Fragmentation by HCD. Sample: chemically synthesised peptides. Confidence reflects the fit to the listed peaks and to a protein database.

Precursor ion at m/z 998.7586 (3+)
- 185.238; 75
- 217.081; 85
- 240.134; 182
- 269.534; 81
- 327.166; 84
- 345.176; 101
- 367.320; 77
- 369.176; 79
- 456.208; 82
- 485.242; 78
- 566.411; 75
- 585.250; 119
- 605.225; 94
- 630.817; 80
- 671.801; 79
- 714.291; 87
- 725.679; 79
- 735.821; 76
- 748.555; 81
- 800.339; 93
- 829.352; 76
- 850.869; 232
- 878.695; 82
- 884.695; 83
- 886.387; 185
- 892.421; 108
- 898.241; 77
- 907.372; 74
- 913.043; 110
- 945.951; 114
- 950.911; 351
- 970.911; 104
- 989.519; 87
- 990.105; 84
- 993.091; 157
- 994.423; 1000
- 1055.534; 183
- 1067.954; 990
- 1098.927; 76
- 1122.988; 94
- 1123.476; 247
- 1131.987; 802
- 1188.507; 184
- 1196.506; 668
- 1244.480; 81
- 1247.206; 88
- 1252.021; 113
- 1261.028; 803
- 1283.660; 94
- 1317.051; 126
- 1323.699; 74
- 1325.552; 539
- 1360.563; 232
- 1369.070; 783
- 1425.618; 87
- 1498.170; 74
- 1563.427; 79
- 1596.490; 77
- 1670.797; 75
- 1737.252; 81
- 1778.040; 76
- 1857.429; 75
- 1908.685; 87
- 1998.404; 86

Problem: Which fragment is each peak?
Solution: 994.42 = y17^2+ | 1067.95 = y18^2+ | 1261.03 = y21^2+ | 1131.99 = y19^2+ | 1369.07 = y23^2+ | 1196.51 = y20^2+ | 1325.55 = y22^2+ | 950.91 = y16^2+ | 1123.48 = y19-17^2+ | 850.87 = y14^2+ | 1360.56 = y23-17^2+ | 886.39 = y15^2+ | 240.13 = b3-18 | 993.09 = parent-17^3+ | 1317.05 = y22-17^2+ | 585.25 = b6-18 | 1252.02 = y21-18^2+ | 913.04 = y23^3+ | 345.18 = b4 | 1122.99 = y19-18^2+ | 800.34 = y13^2+ | 714.29 = b7-18 | 1425.62 = y24^2+ | 217.08 = int SE | 327.17 = b4-18 | 456.21 = b5-18 | 735.82 = y12^2+

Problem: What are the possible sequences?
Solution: GSISEEEQFSEATEEAEEGEHRTPC[Carbamidomethyl]R (0.99)